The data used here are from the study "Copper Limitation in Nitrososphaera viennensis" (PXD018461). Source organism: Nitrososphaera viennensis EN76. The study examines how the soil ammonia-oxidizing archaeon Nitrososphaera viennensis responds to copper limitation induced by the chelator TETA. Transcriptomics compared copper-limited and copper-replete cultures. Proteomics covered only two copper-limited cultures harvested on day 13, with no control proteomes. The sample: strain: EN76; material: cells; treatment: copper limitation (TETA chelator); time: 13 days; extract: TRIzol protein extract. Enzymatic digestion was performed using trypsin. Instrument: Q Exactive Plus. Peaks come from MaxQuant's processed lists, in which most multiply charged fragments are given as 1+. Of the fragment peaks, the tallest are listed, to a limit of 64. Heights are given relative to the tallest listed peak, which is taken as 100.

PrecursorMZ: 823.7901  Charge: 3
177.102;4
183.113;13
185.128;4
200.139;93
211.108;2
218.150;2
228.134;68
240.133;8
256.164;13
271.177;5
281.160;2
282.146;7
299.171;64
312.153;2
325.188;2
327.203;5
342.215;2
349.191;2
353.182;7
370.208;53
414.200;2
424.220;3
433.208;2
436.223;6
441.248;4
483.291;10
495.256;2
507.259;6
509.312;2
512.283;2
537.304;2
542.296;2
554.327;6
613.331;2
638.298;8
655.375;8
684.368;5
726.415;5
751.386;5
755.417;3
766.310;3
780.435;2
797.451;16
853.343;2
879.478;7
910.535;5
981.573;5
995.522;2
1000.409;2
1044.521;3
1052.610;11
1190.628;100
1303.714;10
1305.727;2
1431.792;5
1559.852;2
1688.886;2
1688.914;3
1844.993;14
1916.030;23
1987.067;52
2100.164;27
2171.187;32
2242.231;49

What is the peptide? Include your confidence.
1. NLAAIAAGVEQKIPVDKIMASMAK (confidence 99%)

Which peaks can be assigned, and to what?
int. LA at 185.128, a2 at 200.139, b2-NH3 at 211.108, y2 at 218.150, b2 at 228.134, int. LAA at 256.164, a3 at 271.177, b3-H2O at 281.160, b3-NH3 at 282.146, b3 at 299.171, int. PVD at 312.153, int. AAIA at 327.203, a4 at 342.215, y3 at 349.191, b4-NH3 at 353.182, b4 at 370.208, int. GVEQ at 414.200, y4 at 436.223, b5 at 483.291, y5 at 507.259, b6-NH3 at 537.304, b6 at 554.327, y6 at 638.298, y7 at 751.386, y14^2 at 780.435, y8 at 879.478, y11 at 1190.628, y12 at 1303.714, y13 at 1431.792, y14 at 1559.852, y15 at 1688.914, y17 at 1844.993, y18 at 1916.030, y19 at 1987.067, y20 at 2100.164, y21 at 2171.187, y22 at 2242.231